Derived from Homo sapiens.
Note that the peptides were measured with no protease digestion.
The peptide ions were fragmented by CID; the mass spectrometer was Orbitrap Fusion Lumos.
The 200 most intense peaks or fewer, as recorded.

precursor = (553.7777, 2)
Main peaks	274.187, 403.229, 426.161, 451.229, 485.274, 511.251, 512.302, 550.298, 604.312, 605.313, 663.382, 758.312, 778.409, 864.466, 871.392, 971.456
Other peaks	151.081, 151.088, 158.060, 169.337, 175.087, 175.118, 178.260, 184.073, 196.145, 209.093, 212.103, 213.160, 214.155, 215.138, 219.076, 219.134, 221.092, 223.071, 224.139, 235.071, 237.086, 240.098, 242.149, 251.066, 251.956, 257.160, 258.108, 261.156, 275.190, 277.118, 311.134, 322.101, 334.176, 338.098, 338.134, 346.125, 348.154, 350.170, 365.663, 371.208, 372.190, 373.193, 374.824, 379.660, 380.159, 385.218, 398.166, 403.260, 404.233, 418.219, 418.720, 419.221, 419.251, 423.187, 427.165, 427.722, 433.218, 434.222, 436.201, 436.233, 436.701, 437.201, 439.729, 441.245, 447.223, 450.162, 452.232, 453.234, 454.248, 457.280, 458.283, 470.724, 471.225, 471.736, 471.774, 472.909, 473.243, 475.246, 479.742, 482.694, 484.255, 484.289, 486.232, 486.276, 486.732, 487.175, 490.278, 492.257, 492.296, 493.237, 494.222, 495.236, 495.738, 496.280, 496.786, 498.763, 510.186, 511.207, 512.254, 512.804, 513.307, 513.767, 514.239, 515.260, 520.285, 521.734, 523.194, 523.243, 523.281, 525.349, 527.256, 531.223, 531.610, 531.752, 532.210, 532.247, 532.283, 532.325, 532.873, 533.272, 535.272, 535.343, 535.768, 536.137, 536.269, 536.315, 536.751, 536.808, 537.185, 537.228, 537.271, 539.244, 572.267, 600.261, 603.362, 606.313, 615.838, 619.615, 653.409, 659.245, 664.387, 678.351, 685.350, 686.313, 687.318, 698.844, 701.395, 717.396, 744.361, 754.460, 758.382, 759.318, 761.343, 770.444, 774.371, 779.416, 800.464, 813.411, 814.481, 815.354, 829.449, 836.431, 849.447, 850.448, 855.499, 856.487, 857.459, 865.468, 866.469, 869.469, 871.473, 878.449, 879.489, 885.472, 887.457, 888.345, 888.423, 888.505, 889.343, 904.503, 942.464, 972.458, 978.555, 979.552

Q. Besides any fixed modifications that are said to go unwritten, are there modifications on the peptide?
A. No, there is none to report.

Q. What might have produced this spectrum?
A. EQADIFERV (firm)

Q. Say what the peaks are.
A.
* 240.098 = b2-H2O
* 257.160 = y2-NH3
* 258.108 = b2
* 274.187 = y2
* 275.190 = y2 iso1
* 311.134 = b3-H2O
* 385.218 = y3-H2O
* 403.229 = y3
* 404.233 = y3 iso1
* 426.161 = b4-H2O
* 427.165 = b4-H2O iso1
* 433.218 = int FER
* 434.222 = int FER iso1
* 447.223 = int ADIF
* 486.232 = b8-H2O^2
* 486.732 = b8-H2O^2 iso1
* 495.236 = b8^2
* 495.738 = b8^2 iso1
* 532.283 = y4-H2O
* 533.272 = y4-NH3
* 539.244 = b5-H2O
* 550.298 = y4
* 663.382 = y5
* 664.387 = y5 iso1
* 686.313 = b6-H2O
* 687.318 = b6-H2O iso1
* 778.409 = y6
* 779.416 = y6 iso1
* 815.354 = b7-H2O
* 849.447 = y7
* 850.448 = y7 iso1
* 971.456 = b8-H2O
* 972.458 = b8-H2O iso1
Further peaks fit a co-eluting peptide: VEQNTLQEF, 2+, precursor 554.27. Ions: y3 423.187, y4 536.269, b5 572.267, b6 685.350, b7 813.411